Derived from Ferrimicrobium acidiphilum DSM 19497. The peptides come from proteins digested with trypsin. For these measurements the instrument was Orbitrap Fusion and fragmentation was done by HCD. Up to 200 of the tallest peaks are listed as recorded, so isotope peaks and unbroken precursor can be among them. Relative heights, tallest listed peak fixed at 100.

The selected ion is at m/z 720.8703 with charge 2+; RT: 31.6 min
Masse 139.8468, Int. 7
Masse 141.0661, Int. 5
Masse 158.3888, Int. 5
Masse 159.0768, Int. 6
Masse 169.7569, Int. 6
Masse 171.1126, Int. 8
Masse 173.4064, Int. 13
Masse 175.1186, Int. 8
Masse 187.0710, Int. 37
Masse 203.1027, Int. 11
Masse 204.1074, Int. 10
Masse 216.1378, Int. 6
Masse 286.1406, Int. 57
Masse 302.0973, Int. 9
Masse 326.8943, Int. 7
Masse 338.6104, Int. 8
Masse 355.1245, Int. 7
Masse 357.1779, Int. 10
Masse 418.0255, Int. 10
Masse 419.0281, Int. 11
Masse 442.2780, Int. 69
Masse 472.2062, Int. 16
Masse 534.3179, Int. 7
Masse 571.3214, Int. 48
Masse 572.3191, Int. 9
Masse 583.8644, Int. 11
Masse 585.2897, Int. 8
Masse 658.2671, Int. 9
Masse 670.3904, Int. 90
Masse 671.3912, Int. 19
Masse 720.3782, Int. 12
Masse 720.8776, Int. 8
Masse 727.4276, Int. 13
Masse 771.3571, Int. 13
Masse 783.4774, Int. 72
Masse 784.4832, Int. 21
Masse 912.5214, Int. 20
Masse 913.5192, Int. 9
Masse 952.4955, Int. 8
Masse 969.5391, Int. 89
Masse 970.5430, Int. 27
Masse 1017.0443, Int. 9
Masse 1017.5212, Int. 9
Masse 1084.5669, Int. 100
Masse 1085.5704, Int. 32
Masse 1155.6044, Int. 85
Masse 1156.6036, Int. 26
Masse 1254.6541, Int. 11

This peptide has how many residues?
Number of residues: 14.

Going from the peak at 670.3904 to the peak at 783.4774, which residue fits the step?
The spacing comes out at 113.0870. That corresponds to leucine or isoleucine (L/I), residue mass 113.0841.

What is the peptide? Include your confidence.
  GEVADGEIVEPLGR, 99%

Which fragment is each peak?
175.1186 is y1 | 442.2780 is y4 | 571.3214 is y5 | 670.3904 is y6 | 783.4774 is y7 | 912.5214 is y8 | 969.5391 is y9 | 1084.5669 is y10 | 1155.6044 is y11 | 187.0710 is b2 | 286.1406 is b3 | 357.1779 is b4 | 472.2062 is b5 | 658.2671 is b7 | 771.3571 is b8 | 159.0768 is a2 | 171.1126 is internal VA | 302.0973 is internal DGE | 671.3912 is y6 isotope | 784.4832 is y7 isotope | 913.5192 is y8 isotope | 970.5430 is y9 isotope | 1085.5704 is y10 isotope | 1156.6036 is y11 isotope

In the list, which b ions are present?
b2, b3, b4, b5, b7 and b8.

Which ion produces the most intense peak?
The ion observed at m/z 1084.5669 is y10. It represents the last 10 residues (DGEIVEPLGR), charge 1+.

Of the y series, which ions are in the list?
y1, y4, y5, y6, y7, y8, y9, y10 and y11.